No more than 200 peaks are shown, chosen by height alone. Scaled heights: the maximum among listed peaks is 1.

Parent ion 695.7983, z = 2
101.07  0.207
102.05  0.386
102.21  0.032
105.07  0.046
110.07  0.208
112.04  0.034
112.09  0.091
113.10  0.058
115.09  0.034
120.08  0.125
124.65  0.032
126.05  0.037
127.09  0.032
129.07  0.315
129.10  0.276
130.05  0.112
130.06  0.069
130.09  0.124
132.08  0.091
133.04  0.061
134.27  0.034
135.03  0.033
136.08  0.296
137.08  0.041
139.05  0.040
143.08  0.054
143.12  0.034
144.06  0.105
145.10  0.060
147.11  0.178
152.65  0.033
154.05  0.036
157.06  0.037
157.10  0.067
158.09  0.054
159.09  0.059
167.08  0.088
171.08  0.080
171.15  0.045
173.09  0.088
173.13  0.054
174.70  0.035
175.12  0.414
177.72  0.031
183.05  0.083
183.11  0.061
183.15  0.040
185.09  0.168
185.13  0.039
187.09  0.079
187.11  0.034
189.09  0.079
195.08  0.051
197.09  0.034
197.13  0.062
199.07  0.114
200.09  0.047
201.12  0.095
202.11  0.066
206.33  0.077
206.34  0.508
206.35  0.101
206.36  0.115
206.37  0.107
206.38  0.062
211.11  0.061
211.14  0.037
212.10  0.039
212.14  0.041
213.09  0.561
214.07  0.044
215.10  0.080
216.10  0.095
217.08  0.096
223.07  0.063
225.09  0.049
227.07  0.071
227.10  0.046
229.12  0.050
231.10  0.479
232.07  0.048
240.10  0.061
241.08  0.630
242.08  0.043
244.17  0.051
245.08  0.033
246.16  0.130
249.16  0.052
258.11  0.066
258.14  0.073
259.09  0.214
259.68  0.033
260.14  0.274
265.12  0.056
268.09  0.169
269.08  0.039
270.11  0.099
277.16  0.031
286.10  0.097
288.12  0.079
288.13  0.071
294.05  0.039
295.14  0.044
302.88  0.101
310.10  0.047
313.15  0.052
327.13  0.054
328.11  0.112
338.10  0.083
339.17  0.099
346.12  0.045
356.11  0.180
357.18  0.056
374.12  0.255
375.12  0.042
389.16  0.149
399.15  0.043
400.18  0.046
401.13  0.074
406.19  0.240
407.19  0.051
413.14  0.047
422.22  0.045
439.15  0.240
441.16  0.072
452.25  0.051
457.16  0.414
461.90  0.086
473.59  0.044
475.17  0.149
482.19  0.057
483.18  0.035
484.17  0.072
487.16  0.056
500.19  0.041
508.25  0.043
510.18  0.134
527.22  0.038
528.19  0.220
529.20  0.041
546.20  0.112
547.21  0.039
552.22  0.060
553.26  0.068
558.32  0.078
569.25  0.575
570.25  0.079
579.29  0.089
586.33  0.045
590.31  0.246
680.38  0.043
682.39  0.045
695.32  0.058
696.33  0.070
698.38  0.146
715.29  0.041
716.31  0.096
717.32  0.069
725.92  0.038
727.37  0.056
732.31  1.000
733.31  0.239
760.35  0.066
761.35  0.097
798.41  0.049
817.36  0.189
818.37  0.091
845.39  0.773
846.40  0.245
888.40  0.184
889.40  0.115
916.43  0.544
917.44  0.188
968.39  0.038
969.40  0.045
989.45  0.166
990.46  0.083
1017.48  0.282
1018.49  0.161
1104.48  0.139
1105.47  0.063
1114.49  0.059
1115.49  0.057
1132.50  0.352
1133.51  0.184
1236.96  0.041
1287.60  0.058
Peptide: [Acetyl]-SEDTALYYC[Carbamidomethyl]AR
P(correct): 45%
Alternative assignments: [Acetyl]-SEDTAIYYC[Carbamidomethyl]AR, 45%
Fragment annotation for the first candidate: y1 (175.12); y2 (246.16); y3 (406.19); y4 (569.25); y5 (732.31); y6 (845.39); y7 (916.43); y8 (1017.48); y9 (1132.50); b1 (130.05); b2 (259.09); b3 (374.12); b4 (475.17); b5 (546.20); y1-NH3 (158.09); y3-NH3 (389.16); y4-NH3 (552.22); y5-NH3 (715.29); y9-H2O (1114.49); b2-H2O (241.08); b3-H2O (356.11); b4-H2O (457.16); b5-H2O (528.19); a1 (102.05); a2 (231.10); a3 (346.12); int(TA-CO) (145.10); int(TA) (173.09); int(AL) (185.13); int(DT-CO) (189.09); int(DT-H2O) (199.07); int(DT) (217.08); int(ED-H2O) (227.07); int(C[Carbamidomethyl]A) (232.07); int(ED) (245.08); int(LY-CO) (249.16); int(DTA-H2O) (270.11); int(LY) (277.16); int(DTA) (288.12); int(YY) (327.13); int(YYC[Carbamidomethyl]) (487.16); Imm-R-NH3 (112.09); Imm-C(cam) (133.04); Imm-Y (136.08); Imm-Y iso1 (137.08); b2-H2O iso1 (242.08); b3 iso1 (375.12); y3 iso1 (407.19); b5-H2O iso1 (529.20); b5 iso1 (547.21); y4 iso1 (570.25); y5 iso1 (733.31); y6 iso1 (846.40); y7 iso1 (917.44); y8 iso1 (1018.49); y9-H2O iso1 (1115.49); y9 iso1 (1133.51)

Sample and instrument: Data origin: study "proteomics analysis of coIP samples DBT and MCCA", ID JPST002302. Organism: Mus musculus. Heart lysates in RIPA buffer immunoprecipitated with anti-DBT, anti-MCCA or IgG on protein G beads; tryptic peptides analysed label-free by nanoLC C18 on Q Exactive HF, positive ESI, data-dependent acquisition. Experimental condition: genotype: wild type; treatment: IgG control pull-down. Proteolysis was carried out with trypsin. MS/MS fragmentation: HCD.